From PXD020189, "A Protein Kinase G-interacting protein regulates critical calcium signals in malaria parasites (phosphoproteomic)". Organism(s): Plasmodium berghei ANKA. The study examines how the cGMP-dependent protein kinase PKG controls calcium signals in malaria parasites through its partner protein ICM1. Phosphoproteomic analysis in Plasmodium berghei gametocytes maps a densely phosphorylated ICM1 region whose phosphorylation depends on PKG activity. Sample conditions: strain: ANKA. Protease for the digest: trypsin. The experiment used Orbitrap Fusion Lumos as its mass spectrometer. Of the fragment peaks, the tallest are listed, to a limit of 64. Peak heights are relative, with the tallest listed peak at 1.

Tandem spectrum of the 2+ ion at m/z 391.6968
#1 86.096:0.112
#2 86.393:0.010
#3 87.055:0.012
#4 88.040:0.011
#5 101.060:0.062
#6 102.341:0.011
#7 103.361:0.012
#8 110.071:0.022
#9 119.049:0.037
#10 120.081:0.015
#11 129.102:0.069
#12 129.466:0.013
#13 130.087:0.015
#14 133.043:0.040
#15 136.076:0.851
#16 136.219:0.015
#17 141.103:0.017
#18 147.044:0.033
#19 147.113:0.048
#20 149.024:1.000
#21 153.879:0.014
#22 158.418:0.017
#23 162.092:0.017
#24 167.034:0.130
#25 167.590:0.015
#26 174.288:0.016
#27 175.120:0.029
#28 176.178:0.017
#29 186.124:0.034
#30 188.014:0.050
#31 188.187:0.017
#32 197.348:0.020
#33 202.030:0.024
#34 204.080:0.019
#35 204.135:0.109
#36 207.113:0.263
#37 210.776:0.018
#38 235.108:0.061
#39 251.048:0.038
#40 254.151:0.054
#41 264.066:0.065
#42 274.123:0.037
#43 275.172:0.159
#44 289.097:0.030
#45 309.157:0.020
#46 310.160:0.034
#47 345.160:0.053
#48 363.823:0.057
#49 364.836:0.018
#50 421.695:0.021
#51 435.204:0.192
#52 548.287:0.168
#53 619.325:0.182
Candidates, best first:
1) YALC[Carbamidomethyl]AGK: 0.99
Mods: carbamidomethylation on C4; Monoisotopic mass: 781.3793 Da; Precursor error: -0.3 ppm; Bonds covered: 6 of 6; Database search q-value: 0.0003; Taxon: Plasmodium berghei; Measured neutral mass: 781.379 Da; Stretches of unproven order: none
Ions assigned:
#1 86.096:0.112 [immonium L/I]
#2 86.393:0.010 [?]
#3 87.055:0.012 [?]
#4 88.040:0.011 [?]
#5 101.060:0.062 [?]
#6 102.341:0.011 [?]
#7 103.361:0.012 [?]
#8 110.071:0.022 [?]
#9 119.049:0.037 [?]
#10 120.081:0.015 [?]
#11 129.102:0.069 [y(1)-H2O+]
#12 129.466:0.013 [?]
#13 130.087:0.015 [y(1)-NH3+]
#14 133.043:0.040 [immonium C(cam)]
#15 136.076:0.851 [immonium Y]
#16 136.219:0.015 [?]
#17 141.103:0.017 [?]
#18 147.044:0.033 [?]
#19 147.113:0.048 [y(1)+]
#20 149.024:1.000 [?]
#21 153.879:0.014 [?]
#22 158.418:0.017 [?]
#23 162.092:0.017 [?]
#24 167.034:0.130 [?]
#25 167.590:0.015 [?]
#26 174.288:0.016 [?]
#27 175.120:0.029 [?]
#28 176.178:0.017 [?]
#29 186.124:0.034 [y(2)-H2O+]
#30 188.014:0.050 [?]
#31 188.187:0.017 [?]
#32 197.348:0.020 [?]
#33 202.030:0.024 [?]
#34 204.080:0.019 [?]
#35 204.135:0.109 [y(2)+]
#36 207.113:0.263 [a(2)+]
#37 210.776:0.018 [?]
#38 235.108:0.061 [b(2)+]
#39 251.048:0.038 [?]
#40 254.151:0.054 [?]
#41 264.066:0.065 [?]
#42 274.123:0.037 [int. LC[Carbamidomethyl]]
#43 275.172:0.159 [y(3)+]
#44 289.097:0.030 [int. C[Carbamidomethyl]AG]
#45 309.157:0.020 [?]
#46 310.160:0.034 [?]
#47 345.160:0.053 [int. ALC[Carbamidomethyl]]
#48 363.823:0.057 [?]
#49 364.836:0.018 [?]
#50 421.695:0.021 [?]
#51 435.204:0.192 [y(4)+]
#52 548.287:0.168 [y(5)+]
#53 619.325:0.182 [y(6)+]